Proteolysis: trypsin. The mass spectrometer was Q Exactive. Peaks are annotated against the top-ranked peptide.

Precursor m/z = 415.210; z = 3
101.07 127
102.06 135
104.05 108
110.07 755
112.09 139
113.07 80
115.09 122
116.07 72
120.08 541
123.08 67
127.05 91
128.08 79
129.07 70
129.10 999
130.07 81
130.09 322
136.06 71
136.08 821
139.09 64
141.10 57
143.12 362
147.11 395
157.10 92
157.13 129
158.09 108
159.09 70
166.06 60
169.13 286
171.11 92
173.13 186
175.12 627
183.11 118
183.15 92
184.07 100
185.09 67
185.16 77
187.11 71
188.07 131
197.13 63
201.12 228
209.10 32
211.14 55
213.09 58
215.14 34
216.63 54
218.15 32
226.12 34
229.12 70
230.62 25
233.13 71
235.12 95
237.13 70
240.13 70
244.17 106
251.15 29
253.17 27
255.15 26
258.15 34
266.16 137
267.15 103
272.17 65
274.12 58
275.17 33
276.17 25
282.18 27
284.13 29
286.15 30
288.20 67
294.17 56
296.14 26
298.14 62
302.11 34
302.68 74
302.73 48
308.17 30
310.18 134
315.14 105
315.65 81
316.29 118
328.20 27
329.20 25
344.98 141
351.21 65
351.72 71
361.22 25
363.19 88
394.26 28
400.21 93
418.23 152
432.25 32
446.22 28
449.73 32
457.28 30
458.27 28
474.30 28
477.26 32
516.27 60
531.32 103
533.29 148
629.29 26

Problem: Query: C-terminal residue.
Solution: Lysine, i.e. K.

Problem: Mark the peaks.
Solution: 104.05 is M immonium, 110.07 is H immonium, 129.10 is y1-H2O, 130.09 is y1-NH3, 136.08 is Y immonium, 147.11 is y1, 157.10 is a2, 185.09 is b2, 266.16 is y5^2, 400.21 is y7^2, 418.23 is y4, 531.32 is y5

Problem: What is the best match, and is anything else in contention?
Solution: SPYPHMLPSSK
Probability correct: 90%